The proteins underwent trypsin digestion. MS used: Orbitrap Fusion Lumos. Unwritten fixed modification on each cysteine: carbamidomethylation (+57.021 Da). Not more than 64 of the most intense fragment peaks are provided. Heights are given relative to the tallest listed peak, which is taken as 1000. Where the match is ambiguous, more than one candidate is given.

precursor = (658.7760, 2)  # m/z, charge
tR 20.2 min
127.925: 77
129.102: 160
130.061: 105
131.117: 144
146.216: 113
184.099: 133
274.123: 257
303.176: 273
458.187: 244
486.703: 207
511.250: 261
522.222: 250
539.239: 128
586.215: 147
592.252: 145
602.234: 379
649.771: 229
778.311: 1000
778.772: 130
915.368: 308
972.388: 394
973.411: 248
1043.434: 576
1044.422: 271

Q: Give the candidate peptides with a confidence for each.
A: LCAGHGECEAGR (99%)

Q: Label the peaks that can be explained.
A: 303.176 y3 +AGR | 592.252 y5 +CE | 778.311 y7 +GE | 915.368 y8 +H | 458.187 y8 2+ | 972.388 y9 +G | 486.703 y9 2+ | 1043.434 y10 +A | 522.222 y10 2+ | 602.234 y11 2+ +C | 274.123 b2 +LC | 539.239 b5 +AGH | 649.771 p-H2O 2+

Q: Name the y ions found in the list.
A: y3, y5, y7, y8, y9, y10 and y11.

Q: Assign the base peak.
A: You are looking at y7 at m/z 778.311, which corresponds to the last 7 residues (GECEAGR), charge 1+.